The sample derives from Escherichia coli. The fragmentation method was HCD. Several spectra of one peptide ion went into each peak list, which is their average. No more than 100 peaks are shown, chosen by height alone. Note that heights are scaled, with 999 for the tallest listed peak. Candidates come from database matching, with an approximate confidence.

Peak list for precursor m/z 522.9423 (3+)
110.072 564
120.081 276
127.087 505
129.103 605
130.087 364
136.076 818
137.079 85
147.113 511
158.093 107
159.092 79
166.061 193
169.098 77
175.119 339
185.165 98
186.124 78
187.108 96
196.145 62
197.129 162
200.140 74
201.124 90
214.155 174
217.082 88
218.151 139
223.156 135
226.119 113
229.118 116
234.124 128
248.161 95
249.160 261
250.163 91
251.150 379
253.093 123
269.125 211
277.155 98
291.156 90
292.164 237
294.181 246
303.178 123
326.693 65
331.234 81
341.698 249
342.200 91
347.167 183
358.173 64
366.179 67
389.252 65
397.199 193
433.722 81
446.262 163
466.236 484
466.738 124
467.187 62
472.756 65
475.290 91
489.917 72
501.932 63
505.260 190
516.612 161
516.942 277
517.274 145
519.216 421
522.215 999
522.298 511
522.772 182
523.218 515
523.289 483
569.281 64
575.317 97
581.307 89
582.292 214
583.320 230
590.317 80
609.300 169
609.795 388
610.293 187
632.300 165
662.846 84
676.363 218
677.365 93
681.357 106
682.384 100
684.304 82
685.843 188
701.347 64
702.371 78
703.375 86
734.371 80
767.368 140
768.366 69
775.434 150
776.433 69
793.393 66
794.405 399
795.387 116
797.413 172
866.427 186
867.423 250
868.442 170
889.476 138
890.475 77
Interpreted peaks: 147.113 y1; 218.151 y2; 331.234 y3; 446.262 y4; 583.320 y5; 292.164 y5 2+; 682.384 y6; 341.698 y6 2+; 797.413 y7; 129.103 y1-H2O; 130.087 y1-NH3; 200.140 y2-H2O; 201.124 y2-NH3; 582.292 b5-H2O; 681.357 b6-H2O; 867.423 b8-H2O; 609.795 b11-H2O 2+; 214.155 a2; 516.942 precursor-H2O 3+; 366.179 internal HDI; 467.187 internal DVHD; 110.072 imm(H); 342.200 y6 2+ iso1; 517.274 precursor-H2O 3+ iso1; 610.293 b11-H2O 2+ iso1
Ranked matches: {"QLGK(cm)DVADVHDIAK": "99%"}
PTMs: carboxymethylation on K4 | Chemical formula: C67H111N19O24 | Backbone bonds with an ion: 7 of 13 | Order taken from the database: Q1-A7